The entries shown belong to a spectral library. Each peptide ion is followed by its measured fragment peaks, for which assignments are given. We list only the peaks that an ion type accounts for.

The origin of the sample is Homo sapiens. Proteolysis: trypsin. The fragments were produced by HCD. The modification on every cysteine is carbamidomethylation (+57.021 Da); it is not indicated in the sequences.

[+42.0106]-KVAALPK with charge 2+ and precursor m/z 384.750
129.103 ... 15 y1-18
130.087 ... 5 y1-17
143.118 ... 18 a1
147.113 ... 14 y1
171.114 ... 3 b1
183.150 ... 1 internal LP-28
211.145 ... 2 internal LP
226.156 ... 17 y2-18
227.139 ... 2 y2-17
242.152 ... 7 internal VAA
242.187 ... 86 a2
244.166 ... 100 y2
256.167 ... 1 internal AAL
270.182 ... 17 b2
341.220 ... 14 b3
355.236 ... 4 internal VAAL
357.250 ... 10 y3
412.257 ... 14 b4
428.288 ... 7 y4
497.346 ... 3 a5
499.326 ... 63 y5
525.342 ... 5 b5
598.395 ... 19 y6
P(correct): 90%

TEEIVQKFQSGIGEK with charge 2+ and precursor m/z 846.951
120.083 ... 4 immonium F
129.104 ... 13 y1-18
130.089 ... 3 y1-17
147.115 ... 17 y1
185.167 ... 2 internal IV-28
203.106 ... 26 a2
213.089 ... 2 b2-18
213.165 ... 3 internal IV
215.142 ... 5 internal EI-28
228.137 ... 3 internal VQ
231.101 ... 54 b2
243.136 ... 9 internal EI
259.096 ... 3 internal EE
333.182 ... 33 y3
341.222 ... 3 internal IVQ
342.136 ... 5 b3-18
360.146 ... 100 b3
445.234 ... 14 a4
446.267 ... 3 y4
455.222 ... 9 b4-18
473.230 ... 52 b4
503.290 ... 17 y5
544.306 ... 4 a5
554.287 ... 3 b5-18
572.304 ... 21 b5
573.299 ... 5 y6-17
590.320 ... 23 y6
700.367 ... 11 y7-18
701.360 ... 10 y7-17
718.383 ... 17 y7
865.456 ... 55 y8
958.493 ... 4 b8-17
975.522 ... 10 b8
993.552 ... 46 y9
1103.590 ... 14 b9
1104.582 ... 22 y10-17
1121.609 ... 37 y10
1220.680 ... 46 y11
P(correct): 99%

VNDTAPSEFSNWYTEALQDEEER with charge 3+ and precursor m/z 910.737
120.082 ... 35 immonium F
136.077 ... 42 immonium Y
159.093 ... 55 immonium W
173.093 ... 11 internal TA
175.120 ... 51 y1
185.093 ... 11 internal PS
199.073 ... 15 internal DT-18
214.120 ... 16 b2
217.083 ... 17 internal DT
230.079 ... 26 internal ND
231.099 ... 19 internal TE
296.127 ... 11 internal PSE-18
302.137 ... 13 internal TEA
304.163 ... 53 y2
313.117 ... 53 internal NDT-18
314.137 ... 11 internal PSE
329.148 ... 28 b3
331.127 ... 11 internal NDT
402.164 ... 24 internal NDTA
412.185 ... 12 b4-18
433.207 ... 37 y3
461.207 ... 14 internal PSEF
501.232 ... 26 b5
544.238 ... 18 y4-18
562.249 ... 78 y4
662.284 ... 15 internal PSEFSN
677.277 ... 100 y5
787.330 ... 36 y6-18
788.313 ... 46 y6-17
805.337 ... 84 y6
918.422 ... 81 y7
989.457 ... 65 y8
1118.504 ... 28 y9
1219.548 ... 51 y10
1382.618 ... 21 y11
P(correct): 99%